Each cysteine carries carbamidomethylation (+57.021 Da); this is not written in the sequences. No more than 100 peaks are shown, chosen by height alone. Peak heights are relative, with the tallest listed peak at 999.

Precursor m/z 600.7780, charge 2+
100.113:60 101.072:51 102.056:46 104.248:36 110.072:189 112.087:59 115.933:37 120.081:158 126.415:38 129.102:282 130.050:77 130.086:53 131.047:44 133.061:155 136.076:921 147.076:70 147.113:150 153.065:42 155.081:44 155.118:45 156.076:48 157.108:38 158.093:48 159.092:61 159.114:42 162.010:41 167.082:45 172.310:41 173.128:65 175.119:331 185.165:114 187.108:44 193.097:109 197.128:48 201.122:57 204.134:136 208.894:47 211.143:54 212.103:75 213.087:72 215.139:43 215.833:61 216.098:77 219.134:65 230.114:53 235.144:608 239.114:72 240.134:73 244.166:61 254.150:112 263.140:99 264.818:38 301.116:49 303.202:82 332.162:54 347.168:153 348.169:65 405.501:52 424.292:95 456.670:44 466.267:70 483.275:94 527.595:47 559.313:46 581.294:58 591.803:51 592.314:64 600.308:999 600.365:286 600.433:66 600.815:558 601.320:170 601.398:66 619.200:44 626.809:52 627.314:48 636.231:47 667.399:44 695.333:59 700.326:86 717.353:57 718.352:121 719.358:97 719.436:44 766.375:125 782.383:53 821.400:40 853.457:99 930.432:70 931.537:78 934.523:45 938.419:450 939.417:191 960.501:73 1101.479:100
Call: VYGDANDYVGK 0.99
Modified residues: none; Theoretical neutral mass: 1199.5459 Da; Precursor mass error: -3.7 ppm; Share of listed intensity explained: 33%; Source protein: Glutamate synthase [NADPH] large chain (gltB, P96218); Location: 1325-1335; Species: Mycobacterium tuberculosis
Assignments:
- Y immonium, 136.08
- a2, 235.14
- y9, 938.42
- y1-H2O, 129.10
- y9 isotope, 939.42
- y1, 147.11
- y2, 204.13
- y7, 766.38
- y10, 1101.48
- b2, 263.14
- y3, 303.20
- y4, 466.27
- y6, 695.33
- y5, 581.29
- y1-NH3, 130.09
- int(DAN), 301.12
- y2-NH3, 187.11

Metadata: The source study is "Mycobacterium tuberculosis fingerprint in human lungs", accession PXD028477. Species listed for the study: Homo sapiens and Mycobacterium tuberculosis H37Rv. Conditions of this sample: material: exhaled breath condensate; extract: total protein, trypsin digest. Proteolysis: trypsin. Data were collected on Q Exactive HF-X.